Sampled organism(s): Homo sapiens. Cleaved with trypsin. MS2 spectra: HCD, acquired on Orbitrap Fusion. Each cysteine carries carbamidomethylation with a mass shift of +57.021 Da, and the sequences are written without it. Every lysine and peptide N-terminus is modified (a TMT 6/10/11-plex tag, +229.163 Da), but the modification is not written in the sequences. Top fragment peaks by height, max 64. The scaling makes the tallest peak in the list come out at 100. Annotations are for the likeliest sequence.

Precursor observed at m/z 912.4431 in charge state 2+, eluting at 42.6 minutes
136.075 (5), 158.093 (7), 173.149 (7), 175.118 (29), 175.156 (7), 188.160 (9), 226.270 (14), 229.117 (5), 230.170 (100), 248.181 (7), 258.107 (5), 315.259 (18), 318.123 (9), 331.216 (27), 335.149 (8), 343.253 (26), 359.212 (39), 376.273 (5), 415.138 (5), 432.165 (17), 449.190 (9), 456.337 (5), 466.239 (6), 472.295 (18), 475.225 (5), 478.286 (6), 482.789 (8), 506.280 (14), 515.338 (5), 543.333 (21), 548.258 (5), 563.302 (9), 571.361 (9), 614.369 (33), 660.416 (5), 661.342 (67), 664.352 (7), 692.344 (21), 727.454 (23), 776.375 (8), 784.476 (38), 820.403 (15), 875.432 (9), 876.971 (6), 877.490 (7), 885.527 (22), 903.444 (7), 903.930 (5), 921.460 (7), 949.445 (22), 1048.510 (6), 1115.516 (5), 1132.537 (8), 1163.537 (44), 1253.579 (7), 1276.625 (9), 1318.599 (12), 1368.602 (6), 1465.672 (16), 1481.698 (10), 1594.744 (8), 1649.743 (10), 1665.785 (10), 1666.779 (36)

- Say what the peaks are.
  175.118 → y1
335.149 → y2
449.190 → y3
548.258 → y4
661.342 → y5
776.375 → y6
875.432 → y7
1132.537 → y9
1318.599 → y11
1465.672 → y12
359.212 → b1
506.280 → b2
563.302 → b3
692.344 → b4
820.403 → b5
949.445 → b6
1048.510 → b7
1163.537 → b8
1276.625 → b9
158.093 → y1-NH3
318.123 → y2-NH3
432.165 → y3-NH3
1115.516 → y9-NH3
331.216 → a1
478.286 → a2
664.352 → a4
903.444 → p-H2O²⁺
903.930 → p-NH3²⁺
229.117 → int. EV
258.107 → int. EQ
230.170 → cleaved tag

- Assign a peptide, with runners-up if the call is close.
  - EFGEQEVDLVNCR, probability 0.99

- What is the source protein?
  Lysine-specific demethylase 3A (KDM3A, Q9Y4C1), residues 998 to 1010.